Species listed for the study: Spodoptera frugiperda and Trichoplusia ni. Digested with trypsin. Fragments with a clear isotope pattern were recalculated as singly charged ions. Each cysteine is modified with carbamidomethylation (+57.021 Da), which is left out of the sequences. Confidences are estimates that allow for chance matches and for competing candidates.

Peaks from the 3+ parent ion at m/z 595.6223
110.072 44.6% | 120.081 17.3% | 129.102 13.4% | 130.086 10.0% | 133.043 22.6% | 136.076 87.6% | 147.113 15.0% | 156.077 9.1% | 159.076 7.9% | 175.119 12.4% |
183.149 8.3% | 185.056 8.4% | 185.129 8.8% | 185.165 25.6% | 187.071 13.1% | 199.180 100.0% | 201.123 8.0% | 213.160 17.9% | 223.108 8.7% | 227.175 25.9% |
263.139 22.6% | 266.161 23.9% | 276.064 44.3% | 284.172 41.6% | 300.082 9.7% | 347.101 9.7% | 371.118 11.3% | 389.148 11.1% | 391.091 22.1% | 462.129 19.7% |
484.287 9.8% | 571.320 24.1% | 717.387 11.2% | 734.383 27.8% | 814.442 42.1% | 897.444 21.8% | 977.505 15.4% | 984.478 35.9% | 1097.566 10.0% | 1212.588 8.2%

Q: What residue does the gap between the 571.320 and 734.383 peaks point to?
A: Difference 163.063, in line with tyrosine (Y) (residue mass 163.063).

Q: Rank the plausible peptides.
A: IIADCDLSYYSSLHK
Conf.: very strong

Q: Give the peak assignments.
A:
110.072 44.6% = immonium H | 120.081 17.3% = unassigned | 129.102 13.4% = y1-H2O | 130.086 10.0% = y1-NH3 | 133.043 22.6% = immonium C(cam) | 136.076 87.6% = immonium Y | 147.113 15.0% = y1 | 156.077 9.1% = unassigned | 159.076 7.9% = internal-AD-CO | 175.119 12.4% = unassigned |
183.149 8.3% = unassigned | 185.056 8.4% = unassigned | 185.129 8.8% = internal-IA | 185.165 25.6% = unassigned | 187.071 13.1% = internal-AD | 199.180 100.0% = a2 | 201.123 8.0% = internal-LS | 213.160 17.9% = unassigned | 223.108 8.7% = unassigned | 227.175 25.9% = b2 |
263.139 22.6% = unassigned | 266.161 23.9% = y2-H2O | 276.064 44.3% = internal-DC | 284.172 41.6% = y2 | 300.082 9.7% = unassigned | 347.101 9.7% = internal-ADC | 371.118 11.3% = unassigned | 389.148 11.1% = internal-CDL | 391.091 22.1% = internal-DCD | 462.129 19.7% = internal-ADCD |
484.287 9.8% = y4 | 571.320 24.1% = y5 | 717.387 11.2% = unassigned | 734.383 27.8% = y6 | 814.442 42.1% = unassigned | 897.444 21.8% = y7 | 977.505 15.4% = unassigned | 984.478 35.9% = y8 | 1097.566 10.0% = y9 | 1212.588 8.2% = y10

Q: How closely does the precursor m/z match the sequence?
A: The error is 0.0 ppm relative to the theoretical m/z of 595.6223.

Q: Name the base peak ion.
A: The signal at m/z 199.180 is annotated a2: the first 2 residues (II), charge 1+, minus CO.

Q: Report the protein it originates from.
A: Uncharacterized protein LOC118268231 (LOC118268231, A0A9R0EJR1, Spodoptera frugiperda), residues 47 to 61; number of other genes with the same peptide: 1.

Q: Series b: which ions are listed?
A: b2.